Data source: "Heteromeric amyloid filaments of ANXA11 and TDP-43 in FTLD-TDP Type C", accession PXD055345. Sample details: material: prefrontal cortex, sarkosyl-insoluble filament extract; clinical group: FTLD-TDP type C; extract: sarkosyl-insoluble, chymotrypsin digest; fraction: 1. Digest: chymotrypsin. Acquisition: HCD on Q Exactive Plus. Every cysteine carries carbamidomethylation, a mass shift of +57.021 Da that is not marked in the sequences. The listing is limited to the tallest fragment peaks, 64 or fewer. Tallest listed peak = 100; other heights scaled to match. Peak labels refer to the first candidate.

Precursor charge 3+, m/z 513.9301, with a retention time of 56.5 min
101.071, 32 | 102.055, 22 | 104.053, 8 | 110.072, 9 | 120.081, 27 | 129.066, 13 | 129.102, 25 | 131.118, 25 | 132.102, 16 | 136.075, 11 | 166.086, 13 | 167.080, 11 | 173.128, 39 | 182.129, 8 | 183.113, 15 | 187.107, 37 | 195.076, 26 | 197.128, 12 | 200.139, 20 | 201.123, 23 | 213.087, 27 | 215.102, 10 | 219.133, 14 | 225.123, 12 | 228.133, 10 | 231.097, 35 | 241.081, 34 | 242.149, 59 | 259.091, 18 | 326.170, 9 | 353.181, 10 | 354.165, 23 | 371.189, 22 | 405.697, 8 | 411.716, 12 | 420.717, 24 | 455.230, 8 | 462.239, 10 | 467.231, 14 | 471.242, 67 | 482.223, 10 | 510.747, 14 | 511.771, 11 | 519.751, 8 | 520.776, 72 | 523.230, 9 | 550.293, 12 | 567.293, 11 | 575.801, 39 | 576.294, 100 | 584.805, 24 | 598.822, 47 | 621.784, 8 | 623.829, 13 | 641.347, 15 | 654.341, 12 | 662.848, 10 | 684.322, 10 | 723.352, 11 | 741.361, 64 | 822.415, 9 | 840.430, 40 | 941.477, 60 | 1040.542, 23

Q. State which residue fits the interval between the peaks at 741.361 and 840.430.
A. With a residue mass of 99.068, valine (V) matches the gap of 99.069.

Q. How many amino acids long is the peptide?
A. 14 residues in total.

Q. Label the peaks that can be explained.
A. 132.102 y1 | 219.133 y2 | 741.361 y7 | 840.430 y8 | 420.717 y8^2+ | 941.477 y9 | 471.242 y9^2+ | 1040.542 y10 | 520.776 y10^2+ | 584.805 y11^2+ | 641.347 y12^2+ | 259.091 b2 | 201.123 y2-H2O | 723.352 y7-H2O | 822.415 y8-H2O | 411.716 y8-H2O^2+ | 462.239 y9-H2O^2+ | 511.771 y10-H2O^2+ | 575.801 y11-H2O^2+ | 576.294 y11-NH3^2+ | 241.081 b2-H2O | 354.165 b3-H2O | 482.223 b4-H2O | 102.055 a1 | 231.097 a2 | 200.139 internal QV-CO | 228.133 internal QV | 242.149 internal LQ | 353.181 internal ELQ-H2O | 371.189 internal ELQ | 101.071 Imm-Q | 110.072 Imm-H

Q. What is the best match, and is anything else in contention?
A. EELQVTVGRHGDSL (99%)